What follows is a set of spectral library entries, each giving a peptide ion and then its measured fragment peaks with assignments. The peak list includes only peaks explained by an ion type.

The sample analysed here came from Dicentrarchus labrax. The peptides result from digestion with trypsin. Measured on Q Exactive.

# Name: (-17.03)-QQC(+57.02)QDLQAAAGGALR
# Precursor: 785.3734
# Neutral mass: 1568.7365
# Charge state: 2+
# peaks
m/z 1042.563 (41) [y(11)]
m/z 927.536 (43) [y(10)]
m/z 814.452 (100) [y(9)]
m/z 686.394 (100) [y(8)]
m/z 643.215 (93) [b(5)]
m/z 626.188 (20) [b(5)-17]
m/z 615.359 (70) [y(7)]
m/z 544.320 (51) [y(6)]
m/z 473.285 (75) [y(5)]
m/z 404.124 (56) [int C(+57.02)QD]
m/z 400.129 (39) [b(3)]
m/z 359.239 (22) [y(3)]
m/z 357.177 (16) [int QDL]
m/z 288.203 (24) [y(2)]
m/z 257.125 (18) [int AAGG]
m/z 175.119 (48) [y(1)]
m/z 133.043 (20) [imm. C(cam)]
Confidence: 99%

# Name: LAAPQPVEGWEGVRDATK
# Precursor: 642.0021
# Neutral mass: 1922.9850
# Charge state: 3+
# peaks
m/z 1443.725 (34) [y(13)]
m/z 1247.605 (30) [y(11)]
m/z 1118.561 (26) [y(10)]
m/z 875.457 (10) [y(8)]
m/z 870.436 (8) [y(16)(2+)]
m/z 835.423 (18) [y(15)(2+) iso1]
m/z 834.919 (11) [y(15)(2+)]
m/z 777.388 (10) [y(14)-18(2+)]
m/z 746.414 (15) [y(7)]
m/z 722.363 (100) [y(13)(2+)]
m/z 624.305 (13) [y(11)(2+)]
m/z 590.328 (12) [y(5)]
m/z 559.784 (6) [y(10)(2+)]
m/z 326.171 (15) [int PVE]
m/z 319.197 (7) [y(3)]
m/z 256.165 (7) [b(3)]
m/z 248.160 (11) [y(2)]
m/z 230.152 (6) [y(2)-18]
m/z 226.118 (92) [int PQ]
m/z 198.124 (29) [int PQ-28]
m/z 197.128 (23) [int PV]
m/z 185.128 (98) [b(2)]
m/z 169.133 (37) [int PV-28]
m/z 169.097 (10) [int AP]
m/z 159.092 (10) [imm. W]
m/z 157.133 (41) [a(2)]
m/z 147.113 (20) [y(1)]
m/z 141.102 (10) [int AP-28]
Confidence: 99%

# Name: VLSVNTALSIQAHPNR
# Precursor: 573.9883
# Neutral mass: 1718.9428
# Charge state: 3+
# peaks
m/z 1207.651 (9) [y(11)]
m/z 1106.605 (25) [y(10)]
m/z 1035.569 (45) [y(9)]
m/z 922.486 (72) [y(8)]
m/z 905.464 (10) [y(8)-17]
m/z 835.454 (27) [y(7)]
m/z 754.401 (8) [y(14)(2+)]
m/z 722.368 (33) [y(6)]
m/z 661.350 (8) [y(12)(2+)]
m/z 652.838 (7) [y(12)-17(2+)]
m/z 652.348 (7) [y(12)-18(2+)]
m/z 604.330 (11) [y(11)(2+)]
m/z 594.312 (24) [y(5)]
m/z 553.806 (11) [y(10)(2+)]
m/z 523.273 (26) [y(4)]
m/z 518.287 (10) [y(9)(2+)]
m/z 461.745 (7) [y(8)(2+)]
m/z 386.214 (67) [y(3)]
m/z 369.188 (7) [y(3)-17]
m/z 301.150 (11) [int SVN]
m/z 300.191 (8) [b(3)]
m/z 287.135 (12) [int NTA]
m/z 282.181 (20) [b(3)-18]
m/z 269.124 (10) [int NTA-18]
m/z 213.159 (35) [b(2)]
m/z 185.165 (100) [a(2)]
m/z 175.119 (31) [y(1)]
Confidence: 99%